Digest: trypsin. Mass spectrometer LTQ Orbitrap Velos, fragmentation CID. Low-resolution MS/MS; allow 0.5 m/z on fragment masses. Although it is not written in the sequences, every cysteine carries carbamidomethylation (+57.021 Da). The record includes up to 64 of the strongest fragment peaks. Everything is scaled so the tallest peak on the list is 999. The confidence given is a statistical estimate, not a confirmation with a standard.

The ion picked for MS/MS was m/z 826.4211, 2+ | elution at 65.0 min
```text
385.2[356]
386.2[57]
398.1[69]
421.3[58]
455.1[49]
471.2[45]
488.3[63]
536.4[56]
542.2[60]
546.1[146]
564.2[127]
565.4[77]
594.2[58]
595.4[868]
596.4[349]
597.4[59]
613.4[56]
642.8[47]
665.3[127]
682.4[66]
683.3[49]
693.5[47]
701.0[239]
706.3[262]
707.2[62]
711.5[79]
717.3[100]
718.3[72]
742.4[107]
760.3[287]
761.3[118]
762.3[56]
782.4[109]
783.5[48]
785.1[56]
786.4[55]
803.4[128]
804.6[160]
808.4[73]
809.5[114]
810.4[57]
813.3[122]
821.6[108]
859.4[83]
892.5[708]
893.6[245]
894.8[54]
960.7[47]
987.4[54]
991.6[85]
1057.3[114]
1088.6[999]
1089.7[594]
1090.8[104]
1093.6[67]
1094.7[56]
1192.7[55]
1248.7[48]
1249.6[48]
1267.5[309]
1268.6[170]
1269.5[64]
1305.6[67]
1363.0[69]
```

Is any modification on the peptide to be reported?
No.

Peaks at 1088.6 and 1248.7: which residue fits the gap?
Difference 160.1, in line with cysteine (C) with carbamidomethylation (residue mass 160.0).

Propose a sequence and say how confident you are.
* MSAGGCPVAPEPIPLR [99%]

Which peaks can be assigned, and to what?
385.2 y3
546.1 b6-H2O
564.2 b6
595.4 y5
596.4 y5 13C
706.3 y6-H2O
707.2 y6-H2O 13C
717.3 y14++
742.4 b8-H2O
760.3 b8
761.3 b8 13C
803.4 y7-H2O
813.3 b9-H2O
821.6 y7
892.5 y8
893.6 y8 13C
991.6 y9
1057.3 b11
1088.6 y10
1089.7 y10 13C
1248.7 y11
1249.6 b13-H2O
1267.5 b13
1268.6 b13 13C
1305.6 y12

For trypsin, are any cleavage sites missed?
It has none.

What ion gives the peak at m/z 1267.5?
The peak at m/z 1267.5 comes from b13, that is, the first 13 residues (MSAGGCPVAPEPI), charge 1+.

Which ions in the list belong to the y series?
y3, y5, y7, y8, y9, y10, y11, y12 and y14.